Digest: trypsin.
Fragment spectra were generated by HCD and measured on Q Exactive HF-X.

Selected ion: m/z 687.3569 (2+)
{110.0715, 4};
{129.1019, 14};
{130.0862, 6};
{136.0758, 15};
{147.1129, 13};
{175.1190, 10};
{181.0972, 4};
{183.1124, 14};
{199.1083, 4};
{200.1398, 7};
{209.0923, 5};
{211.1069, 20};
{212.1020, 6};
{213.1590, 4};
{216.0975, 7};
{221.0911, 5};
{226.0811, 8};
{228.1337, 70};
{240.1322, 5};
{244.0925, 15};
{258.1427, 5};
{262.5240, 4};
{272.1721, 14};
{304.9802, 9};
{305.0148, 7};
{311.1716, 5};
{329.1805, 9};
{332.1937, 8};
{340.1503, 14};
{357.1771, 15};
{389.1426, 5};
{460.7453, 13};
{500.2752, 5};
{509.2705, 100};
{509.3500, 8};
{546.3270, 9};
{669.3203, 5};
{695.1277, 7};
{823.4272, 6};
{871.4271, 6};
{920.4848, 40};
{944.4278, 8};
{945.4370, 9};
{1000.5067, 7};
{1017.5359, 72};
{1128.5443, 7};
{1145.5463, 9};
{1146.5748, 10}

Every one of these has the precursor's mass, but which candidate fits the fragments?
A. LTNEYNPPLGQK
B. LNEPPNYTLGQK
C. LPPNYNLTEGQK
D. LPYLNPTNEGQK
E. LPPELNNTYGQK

It is B, LNEPPNYTLGQK.

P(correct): 99%
Identified fragments: 129.1019 [y1-H2O], 130.0862 [y1-NH3], 136.0758 [imm(Y)], 147.1129 [y1], 200.1398 [a2], 211.1069 [b2-NH3], 212.1020 [int PN], 216.0975 [int NE-CO], 226.0811 [int NE-H2O], 228.1337 [b2], 244.0925 [int NE], 258.1427 [y2-NH3], 329.1805 [a3], 332.1937 [y3], 340.1503 [b3-NH3], 357.1771 [b3], 460.7453 [y8^2], 509.2705 [y9^2], 546.3270 [y5], 823.4272 [y7], 920.4848 [y8], 1000.5067 [y9-NH3], 1017.5359 [y9], 1146.5748 [y10]